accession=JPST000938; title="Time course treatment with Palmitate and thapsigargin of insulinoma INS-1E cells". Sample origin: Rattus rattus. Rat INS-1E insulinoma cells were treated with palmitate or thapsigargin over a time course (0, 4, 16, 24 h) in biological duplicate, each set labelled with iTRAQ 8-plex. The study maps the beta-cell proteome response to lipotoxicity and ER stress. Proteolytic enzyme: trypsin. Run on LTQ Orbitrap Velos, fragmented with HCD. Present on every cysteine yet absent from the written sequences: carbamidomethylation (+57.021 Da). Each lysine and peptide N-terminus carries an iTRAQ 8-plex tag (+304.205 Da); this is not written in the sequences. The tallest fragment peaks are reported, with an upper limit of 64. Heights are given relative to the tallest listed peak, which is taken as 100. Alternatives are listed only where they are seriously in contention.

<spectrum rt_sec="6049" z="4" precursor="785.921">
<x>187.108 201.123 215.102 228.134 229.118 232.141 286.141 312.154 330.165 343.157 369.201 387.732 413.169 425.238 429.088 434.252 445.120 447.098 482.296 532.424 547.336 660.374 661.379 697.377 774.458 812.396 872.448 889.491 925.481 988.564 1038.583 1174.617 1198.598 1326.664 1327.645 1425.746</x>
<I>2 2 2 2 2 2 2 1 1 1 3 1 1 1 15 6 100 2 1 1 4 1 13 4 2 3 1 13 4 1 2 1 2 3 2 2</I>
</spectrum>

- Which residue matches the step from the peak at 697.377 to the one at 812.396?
  Gap of 115.019 observed, consistent with residue mass 115.027 for aspartate (D).

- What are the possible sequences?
  ELNIDVADVESLLVQCILDNTIHGR
Certainty: 0.99

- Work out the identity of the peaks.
  * 232.141 = y2
* 369.201 = y3
* 482.296 = y4
* 697.377 = y6
* 812.396 = y7
* 925.481 = y8
* 1038.583 = y9
* 1198.598 = y10
* 1326.664 = y11
* 1425.746 = y12
* 434.252 = b1
* 547.336 = b2
* 661.379 = b3
* 774.458 = b4
* 889.491 = b5
* 988.564 = b6
* 1174.617 = b8
* 872.448 = b5-NH3
* 286.141 = internal-DVA
* 312.154 = internal-ESL-H2O
* 330.165 = internal-ESL
* 343.157 = internal-NID
* 1327.645 = y11 13C

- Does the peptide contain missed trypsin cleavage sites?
  None present.

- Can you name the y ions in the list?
  y2, y3, y4, y6, y7, y8, y9, y10, y11 and y12.